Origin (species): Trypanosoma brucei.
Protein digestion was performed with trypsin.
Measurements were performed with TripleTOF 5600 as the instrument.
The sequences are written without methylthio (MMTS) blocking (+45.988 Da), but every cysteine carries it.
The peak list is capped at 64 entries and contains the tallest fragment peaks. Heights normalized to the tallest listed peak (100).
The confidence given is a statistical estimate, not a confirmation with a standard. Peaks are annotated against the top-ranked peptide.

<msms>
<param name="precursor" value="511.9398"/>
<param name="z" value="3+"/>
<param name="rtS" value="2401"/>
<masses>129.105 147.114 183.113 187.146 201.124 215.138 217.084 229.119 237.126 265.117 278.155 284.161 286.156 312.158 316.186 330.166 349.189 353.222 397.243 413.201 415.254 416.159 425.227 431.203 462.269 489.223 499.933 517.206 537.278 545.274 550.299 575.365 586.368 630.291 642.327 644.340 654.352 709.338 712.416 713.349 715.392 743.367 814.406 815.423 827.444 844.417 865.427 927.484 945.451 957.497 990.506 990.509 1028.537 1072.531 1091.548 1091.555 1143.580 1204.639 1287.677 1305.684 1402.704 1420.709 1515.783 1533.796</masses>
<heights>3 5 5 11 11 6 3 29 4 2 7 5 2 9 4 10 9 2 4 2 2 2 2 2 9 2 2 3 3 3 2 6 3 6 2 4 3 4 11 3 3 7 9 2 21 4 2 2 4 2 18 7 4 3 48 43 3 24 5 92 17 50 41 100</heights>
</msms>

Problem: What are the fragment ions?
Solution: y1 +K (147.11), y2 +M (278.16), y3 +A (349.19), y4 +L (462.27), y5 +L (575.37), y6 +H (712.42), y7 +D (827.44), y8 +Y (990.51), y9 +T (1091.56), y10 +I (1204.64), y11 +T (1305.68), y12 +D (1420.71), b2 +LD (229.12), b3 +T (330.17), b9 (1072.53), y1-H2O (129.11), y9-H2O++ (537.28), y11-H2O (1287.68), y11-H2O++ (644.34), y12-H2O (1402.70), b3-H2O (312.16), a2 (201.12), p (1533.80), int. TI-CO (187.15), int. TI (215.14), int. DT (217.08), int. TY-CO (237.13), int. TY (265.12), int. TIT (316.19), int. YDH (416.16), int. TYDH (517.21)

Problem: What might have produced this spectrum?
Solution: LDTITYDHLLAMK
Estimated confidence: 99%

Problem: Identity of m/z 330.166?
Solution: m/z 330.166 is b3: the first 3 residues (LDT), charge 1+.

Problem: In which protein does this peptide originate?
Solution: Carbamoyl phosphate synthase arginine-specific large chain (Tb05.6E7.720, Q57U86), residues 845 to 857.